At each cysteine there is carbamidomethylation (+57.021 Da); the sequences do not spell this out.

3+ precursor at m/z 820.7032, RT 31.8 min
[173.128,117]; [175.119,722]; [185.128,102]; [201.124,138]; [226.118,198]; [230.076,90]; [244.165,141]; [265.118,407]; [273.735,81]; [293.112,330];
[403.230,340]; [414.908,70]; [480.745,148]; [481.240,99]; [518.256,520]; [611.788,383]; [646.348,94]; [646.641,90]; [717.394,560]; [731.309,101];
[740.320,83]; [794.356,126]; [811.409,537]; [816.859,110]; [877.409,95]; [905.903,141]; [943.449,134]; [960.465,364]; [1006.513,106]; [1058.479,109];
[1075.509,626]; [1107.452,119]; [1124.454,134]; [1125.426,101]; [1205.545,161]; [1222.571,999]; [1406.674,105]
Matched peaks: y1 +R at 175.119, y3 +VE at 403.230, y4 +D at 518.256, y5 +K at 646.348, y6 +A at 717.394, y8 +NE at 960.465, y8(2+) at 480.745, y9 +D at 1075.509, y10 +F at 1222.571, y10(2+) at 611.788, b2 +YE at 293.112, b10 at 1124.454, y8-NH3 at 943.449, y9-NH3 at 1058.479, y10-NH3 at 1205.545, a2 at 265.118, int DN at 230.076
Proposed peptide: YEDNKGSNDTIFDNEAKDVER at M+1
Conf.: very likely, 85%
Other candidates: none in contention
Molecular formula: C102H155N29O42
Cleavages seen: 10 of 20
Source protein: Cytoplasmic phosphatidylinositol transfer protein 1 (PITPNC1, Q9UKF7)
Position in protein: 113-133

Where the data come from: Taxon: Homo sapiens. Experimental condition: clinical group: rheumatoid arthritis; material: CD4+ T cells; treatment: tocilizumab; time: 4 months; method: LC-MS/MS Q Exactive. Peptides were produced with trypsin as the protease. Fragmentation method: HCD.